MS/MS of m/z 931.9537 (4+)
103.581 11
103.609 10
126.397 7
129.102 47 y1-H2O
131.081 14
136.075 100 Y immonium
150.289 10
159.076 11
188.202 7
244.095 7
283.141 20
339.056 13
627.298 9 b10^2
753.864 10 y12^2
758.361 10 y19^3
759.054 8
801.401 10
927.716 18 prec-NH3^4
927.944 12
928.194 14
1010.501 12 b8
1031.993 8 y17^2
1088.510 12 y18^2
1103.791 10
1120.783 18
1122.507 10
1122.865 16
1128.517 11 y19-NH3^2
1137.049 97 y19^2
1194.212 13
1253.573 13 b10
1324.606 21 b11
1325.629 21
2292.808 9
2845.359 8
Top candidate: TLYREFAENEAKPIAQEIDEEERFPQETVDK
Confidence: 60%
Neutral mass: 3723.786 Da

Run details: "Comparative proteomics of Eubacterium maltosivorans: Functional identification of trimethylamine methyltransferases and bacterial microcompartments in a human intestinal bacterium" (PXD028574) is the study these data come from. The material is from Eubacterium maltosivorans. The sample: material: cells; medium: basal medium with 2.5 g/L peptone and 2.5 g/L yeast extract; treatment: carnitine; dose: 20 mM; time: late exponential phase. Protease used: trypsin. Precursors were fragmented using HCD; instrument: Orbitrap Exploris 480.